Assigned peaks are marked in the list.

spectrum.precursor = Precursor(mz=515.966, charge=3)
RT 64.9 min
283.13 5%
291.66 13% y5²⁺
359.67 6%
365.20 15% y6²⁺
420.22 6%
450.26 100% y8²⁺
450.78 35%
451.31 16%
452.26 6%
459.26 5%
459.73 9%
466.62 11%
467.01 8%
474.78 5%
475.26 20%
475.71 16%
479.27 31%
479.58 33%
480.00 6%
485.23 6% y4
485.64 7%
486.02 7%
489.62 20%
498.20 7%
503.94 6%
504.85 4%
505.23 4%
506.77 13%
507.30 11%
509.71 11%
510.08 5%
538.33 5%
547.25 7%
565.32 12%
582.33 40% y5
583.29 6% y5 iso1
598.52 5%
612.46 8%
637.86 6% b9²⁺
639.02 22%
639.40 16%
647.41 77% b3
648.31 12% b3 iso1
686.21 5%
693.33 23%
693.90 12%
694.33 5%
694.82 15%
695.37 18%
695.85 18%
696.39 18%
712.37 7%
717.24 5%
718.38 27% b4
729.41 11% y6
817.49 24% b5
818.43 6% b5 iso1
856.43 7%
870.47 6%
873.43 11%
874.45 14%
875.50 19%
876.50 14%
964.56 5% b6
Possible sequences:
1) [TMTpro]-NLDAVFPGRPR: 99%
PTMs: a TMTpro tag on the N-terminus
Theoretical neutral mass: 1544.8748 Da
Matched intensity: 37%
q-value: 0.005
From protein: Phosphomethylpyrimidine synthase (thiC, A0A291QBE6)
Residues whose order the peaks leave open: N1-D3, G8-R9, P10-R11

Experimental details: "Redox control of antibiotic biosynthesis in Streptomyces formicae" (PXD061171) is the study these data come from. The origin of the sample is Streptomyces formicae. Conditions of this sample: material: whole-cell biomass; medium: SFM agar; time: 5 days growth. Protease for the digest: trypsin. The spectra come from Orbitrap Eclipse, and fragmentation was by CID. MS2 resolution: low (0.5 m/z tolerance).